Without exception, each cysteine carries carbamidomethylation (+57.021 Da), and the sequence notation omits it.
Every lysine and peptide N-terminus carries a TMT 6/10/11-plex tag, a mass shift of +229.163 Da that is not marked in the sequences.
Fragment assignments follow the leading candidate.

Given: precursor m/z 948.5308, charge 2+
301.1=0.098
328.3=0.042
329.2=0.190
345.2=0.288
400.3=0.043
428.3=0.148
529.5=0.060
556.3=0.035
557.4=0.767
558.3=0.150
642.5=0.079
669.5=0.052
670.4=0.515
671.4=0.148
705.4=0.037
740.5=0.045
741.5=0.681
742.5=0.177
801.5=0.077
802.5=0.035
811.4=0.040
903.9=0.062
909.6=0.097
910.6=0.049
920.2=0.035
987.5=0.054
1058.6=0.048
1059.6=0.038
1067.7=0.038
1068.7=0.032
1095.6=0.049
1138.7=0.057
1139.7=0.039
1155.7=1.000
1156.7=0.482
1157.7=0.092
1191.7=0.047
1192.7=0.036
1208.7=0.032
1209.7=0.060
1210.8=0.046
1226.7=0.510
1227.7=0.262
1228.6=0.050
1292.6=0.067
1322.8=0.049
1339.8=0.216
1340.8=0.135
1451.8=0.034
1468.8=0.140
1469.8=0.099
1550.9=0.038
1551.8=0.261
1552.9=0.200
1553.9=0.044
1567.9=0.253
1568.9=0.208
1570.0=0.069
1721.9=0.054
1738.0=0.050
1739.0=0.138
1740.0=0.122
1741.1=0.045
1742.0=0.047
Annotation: 301.1 is a1, 328.3 is y3-NH3, 329.2 is b1, 345.2 is y3, 400.3 is a2, 428.3 is b2, 556.3 is y5-H2O, 557.4 is b3, 558.3 is b3 13C, 642.5 is a4, 669.5 is y6-H2O, 670.4 is b4, 671.4 is b4 13C, 741.5 is b5, 742.5 is b5 13C, 801.5 is y7, 802.5 is y7 13C, 909.6 is b7, 910.6 is b7 13C, 987.5 is y8, 1058.6 is y9, 1059.6 is y9 13C, 1067.7 is a8, 1095.6 is b8, 1138.7 is y10-NH3, 1139.7 is y10-NH3 13C, 1155.7 is y10, 1156.7 is y10 13C, 1191.7 is b9-H2O, 1208.7 is y11-H2O, 1209.7 is b9, 1210.8 is b9 13C, 1226.7 is y11, 1227.7 is y11 13C, 1322.8 is b10, 1339.8 is y12, 1340.8 is y12 13C, 1451.8 is y13-NH3, 1468.8 is y13, 1469.8 is y13 13C, 1550.9 is y14-NH3, 1551.8 is b12, 1552.9 is b12 13C, 1567.9 is y14, 1568.9 is y14 13C, 1721.9 is b14
Suggested sequence: VVEIAPAWNLNDGLR
Probability: 0.99
Modifications: only the fixed ones
Molecular formula: C83[13C]4H139N22[15N]O24
Precursor error: +0.1 ppm
Intensity explained: 88%
Protein: Pyruvate carboxylase (PCAL00307_LOCUS7066, A0A7S3ZRU9)
Protein positions: 290-304
Protein's organism: Pelagomonas calceolata
Measured neutral mass: 1895.047 Da
Residues whose order the peaks leave open: N11-D12, G13-L14

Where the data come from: The sample was obtained from Pelagomonas calceolata. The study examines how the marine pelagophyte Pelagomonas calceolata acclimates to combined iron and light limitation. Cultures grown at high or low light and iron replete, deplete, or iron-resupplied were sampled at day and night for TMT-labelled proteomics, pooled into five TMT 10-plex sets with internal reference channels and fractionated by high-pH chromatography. Digestion was done with trypsin. Data were collected with CID fragmentation on LTQ Orbitrap Velos. Fragments were measured at unit resolution, so match them within 0.5 m/z.